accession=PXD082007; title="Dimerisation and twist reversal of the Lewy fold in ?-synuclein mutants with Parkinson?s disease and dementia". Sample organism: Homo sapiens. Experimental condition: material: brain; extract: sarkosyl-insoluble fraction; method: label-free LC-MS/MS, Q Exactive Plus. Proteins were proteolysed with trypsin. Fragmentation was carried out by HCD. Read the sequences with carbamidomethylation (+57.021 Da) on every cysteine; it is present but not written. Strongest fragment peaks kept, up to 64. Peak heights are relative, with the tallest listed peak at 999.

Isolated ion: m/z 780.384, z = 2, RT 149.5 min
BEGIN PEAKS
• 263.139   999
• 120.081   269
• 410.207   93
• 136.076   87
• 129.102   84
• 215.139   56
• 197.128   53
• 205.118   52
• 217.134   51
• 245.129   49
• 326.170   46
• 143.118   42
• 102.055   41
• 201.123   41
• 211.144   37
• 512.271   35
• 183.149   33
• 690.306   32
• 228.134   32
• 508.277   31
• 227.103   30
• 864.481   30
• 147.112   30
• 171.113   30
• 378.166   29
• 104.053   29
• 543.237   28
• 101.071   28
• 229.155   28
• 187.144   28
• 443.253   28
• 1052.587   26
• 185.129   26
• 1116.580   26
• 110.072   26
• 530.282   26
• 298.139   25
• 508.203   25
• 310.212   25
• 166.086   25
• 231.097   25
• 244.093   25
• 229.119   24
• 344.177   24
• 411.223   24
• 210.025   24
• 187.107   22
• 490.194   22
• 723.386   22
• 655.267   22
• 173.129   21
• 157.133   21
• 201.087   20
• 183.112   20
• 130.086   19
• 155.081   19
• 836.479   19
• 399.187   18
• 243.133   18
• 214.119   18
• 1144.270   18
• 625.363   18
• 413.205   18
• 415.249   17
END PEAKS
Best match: LTEVSISSDAFFPF
Confidence in the match: 0.99
Alternative assignments: n/a
Formula: C74H106N14O23
Theoretical neutral mass: 1558.7555 Da
Observed mass: 1558.753 Da
Residues the ladder does not order: L1-T2, I6-F11
Interpreted peaks: y1 (166.086) | y2 (263.139) | y3 (410.207) | b2 (215.139) | b3 (344.177) | b4 (443.253) | b5 (530.282) | y2-H2O (245.129) | b2-H2O (197.128) | b3-H2O (326.170) | b5-H2O (512.271) | a2 (187.144) | int(SI-CO) (173.129) | int(SI-H2O) (183.112) | int(VS) (187.107) | int(SI) (201.123) | int(EV) (229.119) | int(TE) (231.097) | imm. E (102.055) | imm. F (120.081)